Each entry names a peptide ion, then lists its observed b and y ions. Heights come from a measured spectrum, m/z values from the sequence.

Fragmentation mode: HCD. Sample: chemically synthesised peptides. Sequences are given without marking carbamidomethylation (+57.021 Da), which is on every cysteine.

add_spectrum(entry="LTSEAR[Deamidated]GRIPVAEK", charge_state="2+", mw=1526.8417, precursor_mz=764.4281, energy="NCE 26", mz_array=[543.314,985.543,347.193,1181.664,147.113,276.155,1381.743,1252.701,549.325,656.398,626.854,657.362,691.375,872.458,541.801,493.275,591.336,215.139,436.733,613.846,707.886], intensity_array=[100,94,49,32,28,27,25,20,18,14,13,10,9,9,7,3,3,2,2,2,2], ion=["y5","b9","y3","b11","y1","y2","b13","b12","y10^2","y6","b12^2","y12^2","b13^2","b8","b10^2","b9^2","b11^2","b2","b8^2","y11^2","y13^2"])

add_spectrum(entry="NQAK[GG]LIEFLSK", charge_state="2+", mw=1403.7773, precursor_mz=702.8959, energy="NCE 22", mz_array=[645.874,1162.683,243.109,849.508,623.340,736.424,1091.646,234.145,556.284,494.297,314.146,782.452,581.845,669.368,1171.647,347.229,911.495,1058.563,1258.679,147.113,546.327,629.843,529.785], intensity_array=[100,100,85,74,54,48,44,40,39,34,31,30,28,27,26,19,19,14,13,12,4,4,2], ion=["y10^2","y9","b2","y7","y5","y6","y8","y2","b4","y4","b3","b6","y9^2","b5","b9","y3","b7","b8","b10","y1","y8^2","b10^2","b8^2"])

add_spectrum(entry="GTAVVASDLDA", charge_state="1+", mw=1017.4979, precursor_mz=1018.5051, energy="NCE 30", mz_array=[329.182,428.250,230.114,499.287,701.346,690.330,586.320,318.166,591.262,205.082,814.430,520.225,159.076], intensity_array=[100,36,19,18,9,7,6,5,5,4,4,3,2], ion=["b4","b5","b3","b6","b8","y7","b7","y3","y6","y2","b9","y5","b2"])